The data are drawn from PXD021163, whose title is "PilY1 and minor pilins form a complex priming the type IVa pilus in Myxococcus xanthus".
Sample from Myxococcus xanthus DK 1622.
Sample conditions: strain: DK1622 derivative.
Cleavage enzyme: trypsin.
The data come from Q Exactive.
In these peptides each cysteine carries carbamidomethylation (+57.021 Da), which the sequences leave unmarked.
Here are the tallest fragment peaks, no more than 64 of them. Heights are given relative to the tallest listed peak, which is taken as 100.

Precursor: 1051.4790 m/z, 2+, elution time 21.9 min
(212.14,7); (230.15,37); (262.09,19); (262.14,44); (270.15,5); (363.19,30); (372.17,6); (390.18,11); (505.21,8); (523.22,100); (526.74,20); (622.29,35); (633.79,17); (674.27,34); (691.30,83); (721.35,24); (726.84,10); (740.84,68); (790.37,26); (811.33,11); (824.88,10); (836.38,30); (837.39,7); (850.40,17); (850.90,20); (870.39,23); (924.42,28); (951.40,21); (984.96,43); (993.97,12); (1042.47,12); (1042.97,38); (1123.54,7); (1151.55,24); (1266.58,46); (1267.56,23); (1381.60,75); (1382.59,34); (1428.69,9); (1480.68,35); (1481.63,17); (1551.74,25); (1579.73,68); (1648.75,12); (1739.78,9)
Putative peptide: SEADRDHLQVDDVVCTKD
Reliability: near certain
Lower-ranked matches: nothing close
Molecular formula: C84H136N26O35S
Backbone bonds with an ion: 13 of 17
Organism: Myxococcus xanthus
Measured neutral mass: 2100.943 Da
Interpreted peaks: 212.14 internal-TK-H2O; 230.15 internal-TK; 262.09 internal-CT; 262.14 y2; 363.19 y3; 372.17 internal-CTK-H2O; 390.18 internal-CTK; 505.21 y4-H2O; 523.22 y4; 526.74 b9^2; 622.29 y5; 633.79 b11^2; 674.27 b6; 691.30 b12^2; 721.35 y6; 740.84 b13^2; 790.37 b14^2; 811.33 b7; 836.38 y7; 850.40 y14^2; 850.90 y14^2 isotope; 870.39 b15^2; 924.42 b8; 951.40 y8; 984.96 b17^2; 1042.47 p-H2O^2; 1042.97 p-NH3^2; 1151.55 b10; 1266.58 b11; 1381.60 b12; 1428.69 y12; 1480.68 b13; 1551.74 a14; 1579.73 b14; 1739.78 b15